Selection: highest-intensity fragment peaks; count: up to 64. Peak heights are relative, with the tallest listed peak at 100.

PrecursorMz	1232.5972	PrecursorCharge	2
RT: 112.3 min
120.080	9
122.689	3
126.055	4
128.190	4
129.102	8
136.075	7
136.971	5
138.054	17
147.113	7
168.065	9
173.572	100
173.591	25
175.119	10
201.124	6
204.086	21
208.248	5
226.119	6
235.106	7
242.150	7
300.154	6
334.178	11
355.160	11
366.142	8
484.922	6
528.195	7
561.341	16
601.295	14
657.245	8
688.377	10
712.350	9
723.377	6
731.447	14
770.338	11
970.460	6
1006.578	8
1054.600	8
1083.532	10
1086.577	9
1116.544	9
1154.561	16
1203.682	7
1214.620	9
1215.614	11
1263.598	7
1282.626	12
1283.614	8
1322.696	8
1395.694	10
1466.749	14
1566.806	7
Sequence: IQSPQEWEAIQALTVLETC(+45.99)MK
Confidence: 99%
Not ruled out: none
Precursor error: -2.0 ppm | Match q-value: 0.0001 | Organism: Mus musculus | Precursor neutral mass: 2463.180 Da | Order not shown by the fragments: I1-Q2, S3-E8, L13-V15, T18-M20
Peak labels: 129.102 [y1-H2O], 147.113 [y1], 242.150 [b2], 528.195 [y4], 657.245 [y5], 770.338 [y6], 1083.532 [y9], 1154.561 [y10], 1282.626 [y11], 1395.694 [y12], 1466.749 [y13]

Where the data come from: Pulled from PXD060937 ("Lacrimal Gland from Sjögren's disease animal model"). The sample originates from Mus musculus. Recorded for this sample: material: lacrimal gland; strain: BALB/c; health: healthy control; time: 38 weeks of age; extract: urea lysate, S-Trap tryptic digest. The digest was prepared with trypsin. The mass spectrometer used was Orbitrap Fusion ETD, with HCD as the fragmentation method.